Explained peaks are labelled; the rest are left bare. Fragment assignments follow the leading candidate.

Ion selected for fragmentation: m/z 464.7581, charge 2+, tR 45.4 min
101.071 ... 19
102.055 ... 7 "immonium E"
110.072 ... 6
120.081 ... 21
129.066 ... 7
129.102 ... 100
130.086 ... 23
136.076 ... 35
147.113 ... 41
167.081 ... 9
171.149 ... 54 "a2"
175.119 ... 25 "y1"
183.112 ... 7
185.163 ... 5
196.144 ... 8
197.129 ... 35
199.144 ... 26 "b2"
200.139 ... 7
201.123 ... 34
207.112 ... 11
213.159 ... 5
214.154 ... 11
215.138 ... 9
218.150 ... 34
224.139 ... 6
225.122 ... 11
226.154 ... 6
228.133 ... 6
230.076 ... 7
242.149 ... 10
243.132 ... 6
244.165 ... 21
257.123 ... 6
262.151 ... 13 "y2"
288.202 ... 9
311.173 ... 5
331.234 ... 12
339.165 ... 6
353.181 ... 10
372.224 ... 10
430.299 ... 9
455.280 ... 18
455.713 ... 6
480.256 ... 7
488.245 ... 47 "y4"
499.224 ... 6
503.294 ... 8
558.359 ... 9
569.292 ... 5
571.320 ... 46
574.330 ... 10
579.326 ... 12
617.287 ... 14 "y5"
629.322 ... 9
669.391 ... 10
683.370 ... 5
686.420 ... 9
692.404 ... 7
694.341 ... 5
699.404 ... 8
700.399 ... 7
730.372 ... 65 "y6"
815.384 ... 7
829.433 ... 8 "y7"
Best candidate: VVLEPESR
ID confidence: very high, 99%
Other possibilities: -
Modified residues: none; Monoisotopic mass: 927.5025 Da; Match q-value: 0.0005; Source protein: RNA-binding protein 27 (Rbm27, Q5SFM8); Protein's organism: Mus musculus; Precursor neutral mass: 927.502 Da; Residues the ladder does not order: P5-E6
Another precursor seems to contribute: QLQQVIAK/2 at m/z 464.28, with 147.113 (y1); 218.150 (y2); 242.149 (b2); 331.234 (y3); 430.299 (y4); 558.359 (y5); 686.420 (y6)

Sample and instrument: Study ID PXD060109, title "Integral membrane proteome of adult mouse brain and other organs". The sample was sourced from Mus musculus. The sample: genotype: wild type; material: spleen; extract: integral membrane fraction (carbonate-extracted); time: adult. Digestion of the proteins employed trypsin.